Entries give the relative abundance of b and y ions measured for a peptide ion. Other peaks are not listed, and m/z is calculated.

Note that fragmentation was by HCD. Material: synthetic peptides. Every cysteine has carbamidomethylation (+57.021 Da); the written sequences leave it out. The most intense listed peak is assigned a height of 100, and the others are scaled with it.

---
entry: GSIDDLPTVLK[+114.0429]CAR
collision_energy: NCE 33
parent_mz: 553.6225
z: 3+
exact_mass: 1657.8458
mz: [145.0608,175.1190,246.1561,258.1448,324.6660,373.1718,381.2080,406.1867,430.7422,481.2660,488.1987,529.7924,586.3344,601.2828,643.8479,648.3246,701.3614,761.4087,860.4771,961.5248,1058.5775]
RelativeIntensity: [8,6,3,2,3,2,10,20,3,1,2,100,10,2,2,40,5,52,26,22,60]
label: ["b2","y1","y2","b3","y4^2+","b4","y5^2+","y3","y6^2+","y7^2+","b5","y8^2+","y9^2+","b6","y10^2+","y4","y11^2+","y5","y6","y7","y8"]

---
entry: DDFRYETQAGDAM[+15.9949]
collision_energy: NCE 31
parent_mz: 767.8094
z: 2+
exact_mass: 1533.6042
mz: [166.0532,231.0612,237.0903,352.1173,378.1296,409.1388,464.1958,480.1759,528.2251,534.2307,563.7437,826.3366,927.3843,1055.4429,1126.4800,1157.4891,1183.5015,1298.5284,1369.5656]
RelativeIntensity: [100,17,69,10,48,17,4,23,4,13,6,33,14,33,27,16,16,54,22]
label: ["y1","b2","y2","y3","b3","y4","b7^2+","y5","b8^2+","b4","b9^2+","b6","b7","b8","b9","y10","b10","b11","b12"]

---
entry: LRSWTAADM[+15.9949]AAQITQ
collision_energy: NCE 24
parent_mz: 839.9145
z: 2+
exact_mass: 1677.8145
mz: [147.0764,248.1241,270.1924,357.2245,361.2082,489.2667,524.7477,543.3038,560.2662,595.7848,631.3409,644.3515,659.8141,715.3886,716.3561,766.8799,778.3763,786.4257,893.4033,901.4526,964.4404,1035.4775,1048.4880,1119.5251,1136.5253,1190.5623,1318.6208,1431.7050,1532.7526]
RelativeIntensity: [40,100,4,2,22,14,5,6,11,10,4,10,51,10,43,64,3,16,3,12,2,2,10,16,2,38,47,72,14]
label: ["y1","y2","b2","b3","y3","y4","b9^2+","b4","b10^2+","b11^2+","y6","b5","b12^2+","b6","b13^2+","b14^2+","y7","b7","y8","b8","y9","y10","b9","b10","y11","b11","b12","b13","b14"]

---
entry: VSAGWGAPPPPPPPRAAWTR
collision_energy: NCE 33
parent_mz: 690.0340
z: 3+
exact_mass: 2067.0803
mz: [175.1190,187.1077,501.2456,526.2934,558.2671,574.8198,623.3462,629.3042,671.8726,720.3989,755.9175,784.4282,877.4679,905.9786,920.4625,941.4972,1051.5796,1148.6323,1245.6851,1342.7379]
RelativeIntensity: [4,2,3,6,2,15,51,6,48,100,9,30,5,3,2,2,2,4,6,2]
label: ["y1","b2","b5","y9^2+","b6","y10^2+","y11^2+","b7","y12^2+","y13^2+","y14^2+","y15^2+","y16^2+","y17^2+","b10","y18^2+","y9","y10","y11","y12"]

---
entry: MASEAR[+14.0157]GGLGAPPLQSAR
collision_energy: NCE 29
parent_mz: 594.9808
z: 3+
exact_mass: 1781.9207
mz: [175.1190,203.0849,336.1954,384.7218,461.2467,472.7346,508.2531,574.3307,671.3835,682.8915,747.4128,768.4363,790.9288,826.4474,839.4734,887.4404,896.4948,944.4619,1015.4990]
RelativeIntensity: [2,9,10,100,5,4,3,5,38,8,5,40,47,24,2,3,5,7,36]
label: ["y1","b2","y6^2+","y7^2+","y4","b10^2+","b11^2+","y5","y6","y14^2+","y15^2+","y7","y16^2+","y17^2+","y8","b9","y9","b10","b11"]

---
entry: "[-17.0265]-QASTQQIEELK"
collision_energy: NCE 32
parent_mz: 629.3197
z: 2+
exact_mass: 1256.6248
mz: [147.1128,183.0764,260.1969,270.1085,371.1561,389.2395,444.2453,494.7691,499.2147,518.2820,627.2733,631.3661,740.3574,759.4247,887.4833,988.5309,1075.5630]
RelativeIntensity: [76,15,69,14,20,44,6,8,24,100,39,92,20,95,49,9,4]
label: ["y1","b2","y2","b3","b4","y3","y7^2+","y8^2+","b5","y4","b6","y5","b7","y6","y7","y8","y9"]